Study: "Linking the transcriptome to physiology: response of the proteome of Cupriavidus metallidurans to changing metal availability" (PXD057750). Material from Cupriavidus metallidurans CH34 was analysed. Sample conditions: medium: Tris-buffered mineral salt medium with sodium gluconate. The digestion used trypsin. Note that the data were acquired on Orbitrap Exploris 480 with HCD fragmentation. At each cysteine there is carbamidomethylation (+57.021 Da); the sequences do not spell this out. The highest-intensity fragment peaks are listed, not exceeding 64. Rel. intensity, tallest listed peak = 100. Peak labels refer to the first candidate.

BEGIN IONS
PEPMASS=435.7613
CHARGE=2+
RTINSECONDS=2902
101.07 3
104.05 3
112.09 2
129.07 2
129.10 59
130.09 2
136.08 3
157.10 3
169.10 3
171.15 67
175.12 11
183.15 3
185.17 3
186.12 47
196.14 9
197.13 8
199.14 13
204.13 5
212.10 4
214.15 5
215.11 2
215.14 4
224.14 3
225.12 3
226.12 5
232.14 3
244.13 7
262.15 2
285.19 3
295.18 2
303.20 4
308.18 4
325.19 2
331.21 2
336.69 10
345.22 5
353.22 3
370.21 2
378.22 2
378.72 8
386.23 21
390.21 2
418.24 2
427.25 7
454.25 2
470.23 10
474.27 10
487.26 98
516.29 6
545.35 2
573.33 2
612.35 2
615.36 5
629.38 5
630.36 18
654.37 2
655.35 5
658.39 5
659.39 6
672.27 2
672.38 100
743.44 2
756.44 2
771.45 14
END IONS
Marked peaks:
  175.12 y1 +R
  262.15 y2 +S
  390.21 y3 +Q
  487.26 y4 +P
  244.13 y4(2+)
  615.36 y5 +K
  308.18 y5(2+)
  672.38 y6 +G
  336.69 y6(2+)
  771.45 y7 +V
  386.23 y7(2+)
  199.14 b2 +VV
  470.23 y4-17
  654.37 y6-18
  655.35 y6-17
  171.15 a2
  427.25 precursor-17(2+)
  129.10 internal VG-28
  157.10 internal VG
  186.12 internal GK
  226.12 internal PQ
  285.19 internal VGK
  101.07 immonium Q
  112.09 immonium R-17
Proposed sequence: VVGKPQSR
Est. probability: 0.99
PTMs: none
Chemical formula: C37H67N13O11
Error: -0.3 ppm
Intensity explained: 76%
Order not shown by the fragments: none